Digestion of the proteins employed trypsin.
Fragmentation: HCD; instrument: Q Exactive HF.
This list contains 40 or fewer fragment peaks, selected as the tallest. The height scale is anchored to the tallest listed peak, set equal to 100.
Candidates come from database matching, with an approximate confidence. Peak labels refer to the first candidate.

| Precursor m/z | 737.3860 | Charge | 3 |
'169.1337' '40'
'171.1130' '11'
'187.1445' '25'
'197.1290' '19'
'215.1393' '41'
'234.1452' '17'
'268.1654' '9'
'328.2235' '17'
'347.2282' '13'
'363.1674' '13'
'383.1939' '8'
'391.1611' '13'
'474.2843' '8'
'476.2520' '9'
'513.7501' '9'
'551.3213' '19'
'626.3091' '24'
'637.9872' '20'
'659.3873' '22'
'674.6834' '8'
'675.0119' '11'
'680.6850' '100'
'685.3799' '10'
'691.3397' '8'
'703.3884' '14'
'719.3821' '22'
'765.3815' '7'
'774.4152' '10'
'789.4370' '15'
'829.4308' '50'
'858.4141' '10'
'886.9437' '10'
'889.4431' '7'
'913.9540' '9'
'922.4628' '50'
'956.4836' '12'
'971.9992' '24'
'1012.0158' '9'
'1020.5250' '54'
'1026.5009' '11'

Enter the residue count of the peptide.
Residue count: 19.

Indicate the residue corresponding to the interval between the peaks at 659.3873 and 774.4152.
The gap comes to 115.0279. The residue that fits is aspartate (D), residue mass 115.0269.

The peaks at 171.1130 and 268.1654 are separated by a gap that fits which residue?
Gap: 97.0524 | Match: proline (P) | Residue mass: 97.0528

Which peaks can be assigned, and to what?
y5 at 659.3873, y6 at 774.4152, y7 at 889.4431, y8 at 1026.5009, y8(2+) at 513.7501, y10(2+) at 626.3091, y13(2+) at 829.4308, y14(2+) at 886.9437, y15(2+) at 922.4628, y16(2+) at 971.9992, y17(2+) at 1020.5250, y17(3+) at 680.6850, b2 at 171.1130, b3 at 268.1654, y15-17(2+) at 913.9540, y17-17(2+) at 1012.0158, int. PVAD at 383.1939

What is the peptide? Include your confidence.
AVPVADLRHPQHDDERVQK 0.99